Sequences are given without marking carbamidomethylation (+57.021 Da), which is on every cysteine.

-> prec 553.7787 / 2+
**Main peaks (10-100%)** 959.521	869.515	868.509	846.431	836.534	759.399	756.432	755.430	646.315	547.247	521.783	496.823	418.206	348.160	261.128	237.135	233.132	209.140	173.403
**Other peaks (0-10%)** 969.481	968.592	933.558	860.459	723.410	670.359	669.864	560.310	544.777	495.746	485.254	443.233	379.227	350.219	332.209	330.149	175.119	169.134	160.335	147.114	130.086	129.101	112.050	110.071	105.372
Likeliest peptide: M[+15.9949]ISLVEGADR
Probability correct: 99%
Mods: oxidation on M1
Monoisotopic mass: 1105.5438 Da
Intensity explained: 58%
Source protein: Potassium-transporting ATPase ATP-binding subunit (kdpB2, A0A0D8FT20)
Protein's organism: Ferrimicrobium acidiphilum
Residues whose order the peaks leave open: G7-D9
Fragment annotation:
  175.119 y1+
  233.132 a2+
  261.128 b2+
  330.149 b3-H2O+
  348.160 b3+
  418.206 y4+
  443.233 b4-H2O+
  521.783 precursor-CH4SO++
  544.777 precursor-H2O++
  547.247 y5+
  560.310 b5+
  646.315 y6+
  759.399 y7+
  846.431 y8+
  959.521 y9+

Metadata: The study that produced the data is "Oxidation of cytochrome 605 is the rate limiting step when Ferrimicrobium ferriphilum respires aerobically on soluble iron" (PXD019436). Sample from Ferrimicrobium acidiphilum DSM 19497. Recorded for this sample: strain: DSM 19497; material: cells. The proteins had been digested by trypsin. Peptides were fragmented with HCD and the spectra were recorded on Orbitrap Fusion.